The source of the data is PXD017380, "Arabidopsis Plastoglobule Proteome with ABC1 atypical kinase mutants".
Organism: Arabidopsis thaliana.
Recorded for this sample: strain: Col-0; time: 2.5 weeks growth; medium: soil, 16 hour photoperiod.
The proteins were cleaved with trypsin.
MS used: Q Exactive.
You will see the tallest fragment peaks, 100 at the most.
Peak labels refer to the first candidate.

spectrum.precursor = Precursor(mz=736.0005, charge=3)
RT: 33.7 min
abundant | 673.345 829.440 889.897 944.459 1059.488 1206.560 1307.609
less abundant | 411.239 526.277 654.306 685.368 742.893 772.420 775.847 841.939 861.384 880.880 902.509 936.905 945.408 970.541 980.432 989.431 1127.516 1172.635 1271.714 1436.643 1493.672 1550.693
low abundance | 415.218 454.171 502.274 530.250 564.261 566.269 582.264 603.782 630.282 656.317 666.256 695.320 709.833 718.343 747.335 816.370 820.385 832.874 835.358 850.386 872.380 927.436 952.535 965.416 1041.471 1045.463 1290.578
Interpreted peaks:
411.24	y(3) +HVR
526.28	y(4) +D
673.35	y(5) +F
772.42	y(6) +V
829.44	y(7) +G
415.22	y(7)²⁺
944.46	y(8) +D
1059.49	y(9) +D
530.25	y(9)²⁺
1206.56	y(10) +F
603.78	y(10)²⁺
1307.61	y(11) +T
654.31	y(11)²⁺
1436.64	y(12) +E
1493.67	y(13) +G
747.34	y(13)²⁺
1550.69	y(14) +G
775.85	y(14)²⁺
832.87	y(15)²⁺ +N
861.38	y(16)²⁺ +G
889.90	y(17)²⁺ +G
989.43	y(19)²⁺ +AQ
656.32	y(5)-NH3
927.44	y(8)-NH3
1041.47	y(9)-H2O
1290.58	y(11)-NH3
709.83	y(12)-H2O²⁺
880.88	y(17)-H2O²⁺
945.41	y(18)-NH3²⁺
980.43	y(19)-H2O²⁺
1045.46	y(20)-NH3²⁺
695.32	b(8)-H2O
Peptide call: VEAQGGNGGETFDDGVFDHVR 0.99
Mods: none; Theoretical neutral mass: 2204.9723 Da; Precursor error: +3.3 ppm; Bonds covered: 16 of 20; Measured neutral mass: 2204.980 Da